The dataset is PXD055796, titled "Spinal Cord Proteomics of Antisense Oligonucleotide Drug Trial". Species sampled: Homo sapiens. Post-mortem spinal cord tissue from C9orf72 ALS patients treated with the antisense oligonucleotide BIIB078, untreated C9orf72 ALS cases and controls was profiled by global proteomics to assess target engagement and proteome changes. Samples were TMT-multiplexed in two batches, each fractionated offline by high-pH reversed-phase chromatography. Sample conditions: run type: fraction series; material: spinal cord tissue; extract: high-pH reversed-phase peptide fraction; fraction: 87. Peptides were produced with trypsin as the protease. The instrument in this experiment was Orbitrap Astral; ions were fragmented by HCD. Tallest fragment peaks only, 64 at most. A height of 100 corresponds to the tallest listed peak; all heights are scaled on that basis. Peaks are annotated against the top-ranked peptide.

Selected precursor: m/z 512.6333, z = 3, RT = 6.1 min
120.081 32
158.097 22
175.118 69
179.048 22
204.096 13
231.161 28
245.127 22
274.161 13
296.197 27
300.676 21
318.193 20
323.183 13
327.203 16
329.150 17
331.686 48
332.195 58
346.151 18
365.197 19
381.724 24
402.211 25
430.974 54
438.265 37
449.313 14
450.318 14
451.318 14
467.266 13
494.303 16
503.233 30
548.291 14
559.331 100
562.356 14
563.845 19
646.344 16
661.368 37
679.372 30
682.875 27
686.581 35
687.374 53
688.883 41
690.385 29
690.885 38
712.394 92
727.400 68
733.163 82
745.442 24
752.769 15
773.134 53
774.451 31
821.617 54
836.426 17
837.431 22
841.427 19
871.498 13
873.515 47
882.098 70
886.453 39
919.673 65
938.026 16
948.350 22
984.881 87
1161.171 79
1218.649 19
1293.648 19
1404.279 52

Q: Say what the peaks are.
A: 175.118 y1 +R, 548.291 y4 +EPF, 661.368 y5 +L, 774.451 y6 +L, 873.515 y7 +V, 231.161 b1^2 +(+304.21)-R, 332.195 b3^2 +SD, 381.724 b4^2 +V, 438.265 b5^2 +L, 559.331 b7^2 +LE, 402.211 y3-NH3, 646.344 b3-NH3, 323.183 b3-H2O^2, 120.081 Imm-F

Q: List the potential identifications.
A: (+304.21)-RSDVLLEPFR - high, 99%

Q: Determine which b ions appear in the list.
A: b1, b3, b4, b5 and b7.

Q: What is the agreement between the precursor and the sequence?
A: From the calculated m/z, 512.6337, an error of -0.7 ppm follows.